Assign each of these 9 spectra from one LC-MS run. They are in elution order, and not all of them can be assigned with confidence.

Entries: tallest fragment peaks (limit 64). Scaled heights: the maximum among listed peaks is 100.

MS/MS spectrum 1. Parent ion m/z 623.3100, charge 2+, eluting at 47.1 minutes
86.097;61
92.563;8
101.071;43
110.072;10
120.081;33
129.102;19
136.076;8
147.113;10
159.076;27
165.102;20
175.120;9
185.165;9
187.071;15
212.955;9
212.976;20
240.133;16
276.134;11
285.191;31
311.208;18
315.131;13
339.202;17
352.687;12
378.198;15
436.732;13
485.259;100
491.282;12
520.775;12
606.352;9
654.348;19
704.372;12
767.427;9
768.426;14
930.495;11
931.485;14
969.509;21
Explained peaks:
mz,ion
86.097,immonium L/I
101.071,immonium Q
129.102,y(1)-H2O
136.076,immonium Y
147.113,y(1)
159.076,a(2)
187.071,b(2)
315.131,b(3)
378.198,y(4)
491.282,y(5)
520.775,y(9)-H2O²⁺
654.348,y(6)
767.427,y(7)
768.426,y(7) iso1
930.495,y(8)
Possible peptides:
  DAQYLYLSGSK at M+1 | 0.99
Matched intensity: 42%
Species: Bos taurus
Observed mass: 1244.605 Da (M+1 peak)

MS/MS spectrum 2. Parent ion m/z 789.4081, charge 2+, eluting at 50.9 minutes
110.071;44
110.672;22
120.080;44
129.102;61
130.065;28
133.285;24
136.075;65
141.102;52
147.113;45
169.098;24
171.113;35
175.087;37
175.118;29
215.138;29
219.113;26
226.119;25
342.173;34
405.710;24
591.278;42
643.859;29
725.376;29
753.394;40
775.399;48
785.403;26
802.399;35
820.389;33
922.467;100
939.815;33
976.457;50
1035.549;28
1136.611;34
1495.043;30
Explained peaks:
mz,ion
120.080,immonium F
141.102,a(2)
169.098,b(2)
175.118,y(1)
215.138,internal TI
219.113,internal FA
226.119,b(3)
591.278,y(6)
753.394,y(16)²⁺
775.399,y(8)
802.399,b(9)
922.467,y(9)
1035.549,y(10)
1136.611,y(11)
Possible peptides:
  APGSGATIFALSSGQGR at M+1 | 0.99
Matched intensity: 46%
Species: Bos taurus
Observed mass: 1576.802 Da (M+1 peak)

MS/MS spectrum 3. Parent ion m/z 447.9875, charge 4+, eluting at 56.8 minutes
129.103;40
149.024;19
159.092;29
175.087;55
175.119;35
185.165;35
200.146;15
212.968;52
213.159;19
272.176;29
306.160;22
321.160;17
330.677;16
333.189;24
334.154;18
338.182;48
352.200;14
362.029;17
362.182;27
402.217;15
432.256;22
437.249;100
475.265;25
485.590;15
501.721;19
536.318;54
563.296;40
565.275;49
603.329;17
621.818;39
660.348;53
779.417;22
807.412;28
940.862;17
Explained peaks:
mz,ion
159.092,immonium W
175.119,y(1)
306.160,a(2)
333.189,y(3)
334.154,b(2)
432.256,y(4)
563.296,y(5)
565.275,y(10)²⁺
621.818,y(11)²⁺
807.412,b(14)²⁺
Possible peptides:
  FWLVIKEDGHMVTGR at M+1 | 0.99
Matched intensity: 29%
Species: Bos taurus
Observed mass: 1787.921 Da (M+1 peak)

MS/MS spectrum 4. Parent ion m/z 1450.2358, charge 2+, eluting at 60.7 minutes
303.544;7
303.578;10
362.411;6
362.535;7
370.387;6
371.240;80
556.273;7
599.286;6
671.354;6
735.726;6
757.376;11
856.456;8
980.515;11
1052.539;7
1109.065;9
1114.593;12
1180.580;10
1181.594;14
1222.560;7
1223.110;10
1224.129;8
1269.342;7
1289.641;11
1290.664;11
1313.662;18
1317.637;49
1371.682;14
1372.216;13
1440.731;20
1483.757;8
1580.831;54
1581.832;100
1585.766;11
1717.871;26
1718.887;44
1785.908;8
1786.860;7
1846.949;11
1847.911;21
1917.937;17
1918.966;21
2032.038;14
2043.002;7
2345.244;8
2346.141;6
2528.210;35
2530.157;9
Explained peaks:
mz,ion
371.240,y(3)
757.376,y(7)
856.456,y(8)
980.515,b(10)
1180.580,b(12)
1289.641,a(13)
1313.662,y(13)
1317.637,b(13)
1440.731,prec-NH3²⁺
1483.757,y(15)
1580.831,y(16)
1581.832,y(16) iso1
1717.871,y(17)
1718.887,y(17) iso1
1846.949,y(18)
1917.937,y(19)
Possible peptides:
  VGPAEVENALAEHPAVAESAVVSSPDPVR at M+2 | 0.65
  VGPAEVEN(+0.98)ALAEHPAVAESAVVSSPDPVR at M+1 | 0.20
Species: Bos taurus
Observed mass: 2898.457 Da (M+2 peak)

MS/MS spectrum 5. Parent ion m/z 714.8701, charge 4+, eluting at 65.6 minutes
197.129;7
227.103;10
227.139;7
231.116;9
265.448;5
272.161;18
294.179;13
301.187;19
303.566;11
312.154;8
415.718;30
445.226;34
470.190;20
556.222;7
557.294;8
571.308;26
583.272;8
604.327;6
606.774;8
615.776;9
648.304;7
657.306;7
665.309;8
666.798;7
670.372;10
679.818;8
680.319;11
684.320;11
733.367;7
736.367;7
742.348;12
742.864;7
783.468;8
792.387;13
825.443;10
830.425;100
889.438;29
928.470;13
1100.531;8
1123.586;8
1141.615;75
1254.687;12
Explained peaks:
mz,ion
197.129,internal PV
227.103,internal PE
231.116,internal VM
272.161,b(3)
312.154,internal PVD
415.718,y(7)²⁺
556.222,internal PEEEA
571.308,y(10)²⁺
604.327,y(5)
684.320,internal PEEEAK
733.367,y(6)
742.348,b(14)-H2O²⁺
792.387,b(15)-NH3²⁺
830.425,y(7)
1123.586,y(10)-H2O
1141.615,y(10)
1254.687,y(11)
Possible peptides:
  VATPVDWKN(+0.98)GDSVMVLPTIPEEEAKK at M+2 | 0.60
Observed mass: 2855.451 Da (M+2 peak)

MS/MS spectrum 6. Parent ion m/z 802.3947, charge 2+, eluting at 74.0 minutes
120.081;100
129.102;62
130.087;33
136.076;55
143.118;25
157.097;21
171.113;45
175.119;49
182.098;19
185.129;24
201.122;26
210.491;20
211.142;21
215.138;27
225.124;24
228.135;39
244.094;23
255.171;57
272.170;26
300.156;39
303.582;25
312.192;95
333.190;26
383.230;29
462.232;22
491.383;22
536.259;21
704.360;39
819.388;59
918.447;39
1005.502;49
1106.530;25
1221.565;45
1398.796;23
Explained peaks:
mz,ion
143.118,internal LG-CO
171.113,internal LG
175.119,y(1)
244.094,internal GAD
255.171,b(2)
312.192,b(3)
333.190,y(3)
383.230,b(4)
462.232,y(4)
704.360,y(6)
819.388,y(7)
918.447,y(8)
1106.530,y(10)
1221.565,y(11)
Possible peptides:
  (+27.99)-ILGADTSVDLEETGR | 0.85
Matched intensity: 46%
Species: Bos taurus
Observed mass: 1602.775 Da

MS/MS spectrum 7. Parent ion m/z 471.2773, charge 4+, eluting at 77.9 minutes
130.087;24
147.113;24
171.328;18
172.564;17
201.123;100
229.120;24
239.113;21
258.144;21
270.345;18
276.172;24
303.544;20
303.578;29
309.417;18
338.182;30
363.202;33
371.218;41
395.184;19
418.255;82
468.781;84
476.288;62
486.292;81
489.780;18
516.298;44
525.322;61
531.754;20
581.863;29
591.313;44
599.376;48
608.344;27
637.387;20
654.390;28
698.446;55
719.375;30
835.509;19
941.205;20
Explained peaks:
mz,ion
130.087,y(1)-NH3
147.113,y(1)
201.123,internal SL
229.120,internal LD
239.113,internal TH
258.144,y(2)-H2O
276.172,b(2)
338.182,internal THV
363.202,b(3)
418.255,y(7)²⁺
468.781,y(8)²⁺
476.288,b(4)
486.292,y(4)
525.322,y(9)²⁺
581.863,y(10)²⁺
591.313,b(5)
599.376,y(5)
637.387,y(11)-NH3²⁺
698.446,y(6)
719.375,b(6)
835.509,y(7)
Possible peptides:
  KFSLDQLITHVLPLEK at M+1 | 0.99
Matched intensity: 73%
Species: Bos taurus
Observed mass: 1881.080 Da (M+1 peak)

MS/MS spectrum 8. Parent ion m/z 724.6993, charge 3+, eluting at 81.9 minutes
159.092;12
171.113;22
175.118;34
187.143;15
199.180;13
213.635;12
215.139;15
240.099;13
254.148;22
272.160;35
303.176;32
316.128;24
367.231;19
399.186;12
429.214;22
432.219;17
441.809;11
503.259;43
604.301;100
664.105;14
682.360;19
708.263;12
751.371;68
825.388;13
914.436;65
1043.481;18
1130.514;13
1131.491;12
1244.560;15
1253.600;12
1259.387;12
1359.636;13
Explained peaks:
mz,ion
159.092,immonium W
171.113,b(2)
175.118,y(1)
187.143,internal TI-CO
215.139,internal TI
254.148,b(3)-H2O
272.160,b(3)
303.176,y(2)
316.128,internal WE
367.231,b(4)-H2O
429.214,internal IWE
432.219,y(3)
503.259,y(4)
604.301,y(5)
682.360,b(6)-H2O
751.371,y(6)
914.436,y(7)
1043.481,y(8)
1130.514,y(9)
1244.560,y(10)
Possible peptides:
  AVTIWELINSEYFTAEQR at M+2 | 0.99
Matched intensity: 81%
Species: Bos taurus
Observed mass: 2171.076 Da (M+2 peak)

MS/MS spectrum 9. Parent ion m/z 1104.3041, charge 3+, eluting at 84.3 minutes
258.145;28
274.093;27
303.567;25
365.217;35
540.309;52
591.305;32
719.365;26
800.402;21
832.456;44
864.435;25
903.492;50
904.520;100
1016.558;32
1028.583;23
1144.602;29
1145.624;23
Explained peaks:
mz,ion
258.145,y(2)-NH3
365.217,internal PPAV
540.309,b(6)
591.305,y(5)
719.365,y(6)
832.456,y(7)
903.492,y(8)
904.520,b(10)
1016.558,y(9)
Possible peptides:
  QGLLGAPPAVPLLNGPALSTALLQLALQTQSQK at M+2 | 0.45
  QGLLGAPPAVPLLN(+0.98)GPALSTALLQLALQTQSQK at M+1 | 0.10
Observed mass: 3309.890 Da (M+2 peak)

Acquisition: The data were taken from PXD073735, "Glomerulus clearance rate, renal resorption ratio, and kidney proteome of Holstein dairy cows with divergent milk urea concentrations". Sample species: Bos taurus. Conditions of this sample: strain: German Holstein; material: kidney cortex and medulla; medium: total mixed ration, 15% crude protein. Digestion protease: trypsin. What were the spectra measured on? Q Exactive HF.